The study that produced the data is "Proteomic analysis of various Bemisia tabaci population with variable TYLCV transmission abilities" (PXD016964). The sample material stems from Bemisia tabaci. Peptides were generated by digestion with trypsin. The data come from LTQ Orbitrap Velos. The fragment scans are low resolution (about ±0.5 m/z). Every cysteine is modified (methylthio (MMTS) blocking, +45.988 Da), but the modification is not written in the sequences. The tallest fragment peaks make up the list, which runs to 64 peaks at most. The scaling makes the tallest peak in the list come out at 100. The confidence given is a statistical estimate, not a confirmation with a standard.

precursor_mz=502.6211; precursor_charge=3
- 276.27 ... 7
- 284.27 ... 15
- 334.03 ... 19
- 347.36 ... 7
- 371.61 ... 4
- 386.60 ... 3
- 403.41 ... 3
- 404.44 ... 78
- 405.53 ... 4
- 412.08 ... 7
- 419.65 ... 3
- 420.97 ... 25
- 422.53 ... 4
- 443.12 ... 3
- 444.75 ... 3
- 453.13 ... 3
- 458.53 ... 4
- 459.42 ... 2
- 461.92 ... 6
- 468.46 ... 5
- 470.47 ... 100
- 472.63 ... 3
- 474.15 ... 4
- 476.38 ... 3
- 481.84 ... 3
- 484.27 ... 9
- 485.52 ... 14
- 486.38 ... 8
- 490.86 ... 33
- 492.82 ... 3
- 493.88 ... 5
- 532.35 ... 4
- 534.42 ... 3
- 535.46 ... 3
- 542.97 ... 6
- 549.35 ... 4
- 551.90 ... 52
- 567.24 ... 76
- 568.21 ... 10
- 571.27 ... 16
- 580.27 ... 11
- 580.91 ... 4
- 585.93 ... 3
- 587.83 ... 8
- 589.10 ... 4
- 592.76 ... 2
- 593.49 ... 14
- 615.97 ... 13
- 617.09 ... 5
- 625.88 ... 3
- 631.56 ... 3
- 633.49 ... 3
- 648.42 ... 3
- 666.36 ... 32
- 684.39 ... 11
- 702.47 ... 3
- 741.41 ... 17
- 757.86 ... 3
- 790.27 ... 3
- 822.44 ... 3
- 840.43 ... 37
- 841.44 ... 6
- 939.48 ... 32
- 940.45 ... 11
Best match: WSALILGVVYGATR - 0.99
Modified residues: none; Chemical formula: C71H112N18O18; Calculated monoisotopic mass: 1504.8402 Da; Precursor error: +0.8 ppm; Bond coverage: 8 of 13; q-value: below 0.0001; Source protein: ATP synthase F(0) complex subunit e, mitochondrial (BEMITA_LOCUS2556, A0A9P0A2S6); Species: Bemisia tabaci; Measured neutral mass: 1504.841 Da; Order not shown by the fragments: W1-I5, T13-R14
Peak annotations: 276.27 = y2, 284.27 = y5++, 420.97 = b8++, 470.47 = b9++, 551.90 = b10++, 567.24 = y5, 568.21 = y5 iso1, 571.27 = b5, 580.27 = b11++, 615.97 = b12++, 666.36 = y6, 684.39 = b6, 741.41 = b7, 840.43 = b8, 841.44 = b8 iso1, 939.48 = b9, 940.45 = b9 iso1